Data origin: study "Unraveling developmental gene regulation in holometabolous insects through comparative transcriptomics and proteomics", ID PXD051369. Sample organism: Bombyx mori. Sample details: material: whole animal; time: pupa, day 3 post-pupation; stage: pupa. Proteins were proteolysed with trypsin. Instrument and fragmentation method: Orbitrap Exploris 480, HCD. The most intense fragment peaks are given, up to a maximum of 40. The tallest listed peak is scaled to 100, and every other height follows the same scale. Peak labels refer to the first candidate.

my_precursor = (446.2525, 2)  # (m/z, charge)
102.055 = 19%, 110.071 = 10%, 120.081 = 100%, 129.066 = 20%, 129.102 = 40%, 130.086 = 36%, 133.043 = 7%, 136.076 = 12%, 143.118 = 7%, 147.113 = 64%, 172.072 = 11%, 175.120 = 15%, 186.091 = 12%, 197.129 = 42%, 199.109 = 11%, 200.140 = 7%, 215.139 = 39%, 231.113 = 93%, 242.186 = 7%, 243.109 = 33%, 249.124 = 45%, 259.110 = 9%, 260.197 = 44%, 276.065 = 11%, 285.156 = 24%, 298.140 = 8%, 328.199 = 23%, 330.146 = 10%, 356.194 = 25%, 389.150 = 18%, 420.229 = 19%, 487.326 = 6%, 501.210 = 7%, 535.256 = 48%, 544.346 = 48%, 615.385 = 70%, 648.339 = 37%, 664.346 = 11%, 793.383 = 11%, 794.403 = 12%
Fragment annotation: 120.081 -> immonium F; 615.385 -> y6; 147.113 -> y1; 544.346 -> y5; 249.124 -> a2; 260.197 -> y2; 129.102 -> y1-H2O; 130.086 -> y1-NH3; 243.109 -> internal-AGN; 356.194 -> internal-AGNI; 285.156 -> internal-GNI; 129.066 -> internal-AG; 102.055 -> a1; 172.072 -> internal-GN; 330.146 -> b3-H2O; 259.110 -> b2-H2O; 501.210 -> b5-H2O; 242.186 -> y2-H2O; 487.326 -> y4
Top candidate: EFAGNIIK 99%
Modified residues: none | Elemental formula: C41H66N10O12